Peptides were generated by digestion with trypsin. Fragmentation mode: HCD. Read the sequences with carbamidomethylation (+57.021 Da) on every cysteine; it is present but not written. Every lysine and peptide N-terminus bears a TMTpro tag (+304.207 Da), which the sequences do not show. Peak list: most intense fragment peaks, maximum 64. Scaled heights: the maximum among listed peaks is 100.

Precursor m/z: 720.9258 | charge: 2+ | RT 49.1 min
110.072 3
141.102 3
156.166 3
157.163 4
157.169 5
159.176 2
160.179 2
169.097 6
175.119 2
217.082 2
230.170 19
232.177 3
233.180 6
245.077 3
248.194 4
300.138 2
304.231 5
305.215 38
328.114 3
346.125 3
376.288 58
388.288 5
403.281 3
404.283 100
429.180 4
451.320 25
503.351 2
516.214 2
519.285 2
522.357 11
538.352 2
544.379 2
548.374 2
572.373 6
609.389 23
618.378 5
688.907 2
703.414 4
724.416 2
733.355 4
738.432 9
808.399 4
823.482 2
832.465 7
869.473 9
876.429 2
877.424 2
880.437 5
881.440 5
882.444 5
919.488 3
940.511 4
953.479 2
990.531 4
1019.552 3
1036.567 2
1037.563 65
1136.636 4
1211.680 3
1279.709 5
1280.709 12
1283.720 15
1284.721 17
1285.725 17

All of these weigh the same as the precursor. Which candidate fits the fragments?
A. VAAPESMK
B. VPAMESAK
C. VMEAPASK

Choice B (VPAMESAK).

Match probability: 99%
What each peak is: 141.102 -> int(PA-CO) | 169.097 -> int(PA) | 217.082 -> int(ES) | 300.138 -> int(PAM) | 305.215 -> intact tag | 376.288 -> a1 | 404.283 -> b1 | 429.180 -> int(PAME) | 451.320 -> y1 | 516.214 -> int(PAMES) | 519.285 -> y7++ | 522.357 -> y2 | 544.379 -> a3 | 572.373 -> b3 | 609.389 -> y3 | 703.414 -> b4 | 738.432 -> y4 | 869.473 -> y5 | 919.488 -> b6 | 940.511 -> y6 | 990.531 -> b7 | 1019.552 -> y7-H2O | 1037.563 -> y7